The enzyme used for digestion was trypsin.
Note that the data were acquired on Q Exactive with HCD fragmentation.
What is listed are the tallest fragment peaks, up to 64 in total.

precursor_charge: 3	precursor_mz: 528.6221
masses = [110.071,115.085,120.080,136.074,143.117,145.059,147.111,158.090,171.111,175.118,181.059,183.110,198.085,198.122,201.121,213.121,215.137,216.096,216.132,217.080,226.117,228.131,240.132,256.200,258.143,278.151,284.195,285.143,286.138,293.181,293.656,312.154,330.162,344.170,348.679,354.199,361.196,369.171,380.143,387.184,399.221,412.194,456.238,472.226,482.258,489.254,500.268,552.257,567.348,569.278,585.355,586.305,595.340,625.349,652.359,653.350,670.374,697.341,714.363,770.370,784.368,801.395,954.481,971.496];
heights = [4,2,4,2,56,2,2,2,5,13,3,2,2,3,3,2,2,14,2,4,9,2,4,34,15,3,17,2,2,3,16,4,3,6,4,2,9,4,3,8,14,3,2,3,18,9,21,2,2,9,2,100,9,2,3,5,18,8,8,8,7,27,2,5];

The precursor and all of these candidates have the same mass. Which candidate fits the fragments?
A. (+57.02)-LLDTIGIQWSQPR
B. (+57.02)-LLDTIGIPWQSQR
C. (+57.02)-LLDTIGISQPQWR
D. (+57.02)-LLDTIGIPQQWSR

C - (+57.02)-LLDTIGISQPQWR. A count of matched b and y ions gives 8 for A, 8 for B, 13 for C and 8 for D.

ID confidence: 0.90
Peaks accounted for: 586.31 = y4, 143.12 = a1, 256.20 = a2, 801.40 = y6, 500.27 = b4, 482.26 = b4-H2O, 670.37 = b6, 284.20 = b2, 293.66 = y4++, 258.14 = GIS internal, 399.22 = b3, 216.10 = SQ internal, 175.12 = y1, 226.12 = QP internal, 361.20 = y2, 569.28 = y4-NH3, 595.34 = b5-H2O, 489.25 = y3, 714.36 = y5, 697.34 = y5-NH3, 387.18 = DTIG internal, 784.37 = y6-NH3, 344.17 = y2-NH3, 971.50 = y8, 171.11 = b1, 240.13 = GIS-H2O internal, 312.15 = LDT-H2O internal, 217.08 = DT internal, 652.36 = b6-H2O, 412.19 = PQW internal, 198.12 = QP-CO internal, 330.16 = LDT internal, 472.23 = y3-NH3, 201.12 = IS internal, 158.09 = y1-NH3, 198.09 = SQ-H2O internal, 285.14 = y4-NH3++, 954.48 = y8-NH3, 183.11 = IS-H2O internal, 215.14 = TI internal